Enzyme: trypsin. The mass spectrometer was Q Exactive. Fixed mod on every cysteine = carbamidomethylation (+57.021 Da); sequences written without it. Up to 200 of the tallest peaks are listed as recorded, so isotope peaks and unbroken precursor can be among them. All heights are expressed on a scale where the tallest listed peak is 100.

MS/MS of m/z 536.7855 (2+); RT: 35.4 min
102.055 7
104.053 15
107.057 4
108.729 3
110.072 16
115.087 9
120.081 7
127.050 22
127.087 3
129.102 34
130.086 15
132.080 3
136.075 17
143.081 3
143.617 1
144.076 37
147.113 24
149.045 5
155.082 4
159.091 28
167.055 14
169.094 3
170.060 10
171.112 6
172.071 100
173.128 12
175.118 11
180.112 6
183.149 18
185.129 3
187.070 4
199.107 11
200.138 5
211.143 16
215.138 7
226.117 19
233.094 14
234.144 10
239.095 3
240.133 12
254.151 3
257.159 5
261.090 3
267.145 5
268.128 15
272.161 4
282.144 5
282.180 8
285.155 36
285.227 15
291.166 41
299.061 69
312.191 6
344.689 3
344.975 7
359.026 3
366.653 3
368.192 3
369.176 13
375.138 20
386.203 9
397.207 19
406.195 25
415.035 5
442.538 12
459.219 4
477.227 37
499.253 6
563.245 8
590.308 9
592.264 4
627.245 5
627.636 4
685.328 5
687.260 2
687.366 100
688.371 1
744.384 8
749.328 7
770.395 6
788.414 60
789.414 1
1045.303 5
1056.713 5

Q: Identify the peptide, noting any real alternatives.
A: NGITPLAN(deam)GSK - very high, 99%

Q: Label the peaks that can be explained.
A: y1-H2O (129.102); y1-NH3 (130.086); a2 (144.076); y1 (147.113); internal-GI (171.112); b2 (172.071); internal-PL-CO (183.149); internal-LA (185.129); internal-AN(deam) (187.070); internal-TP (199.107); internal-PL (211.143); internal-IT (215.138); y2 (234.144); internal-GIT-H2O (254.151); a3 (257.159); b3-H2O (267.145); b3-NH3 (268.128); internal-GIT (272.161); internal-PLA (282.180); b3 (285.155); y3 (291.166); internal-ITP (312.191); b4-H2O (368.192); b4-NH3 (369.176); b4 (386.203); internal-PLAN(deam) (397.207); y4 (406.195); y5-H2O (459.219); y5 (477.227); y6 (590.308); y7 (687.366); y7 isotope (688.371); y8-H2O (770.395); y8 (788.414); y8 isotope (789.414)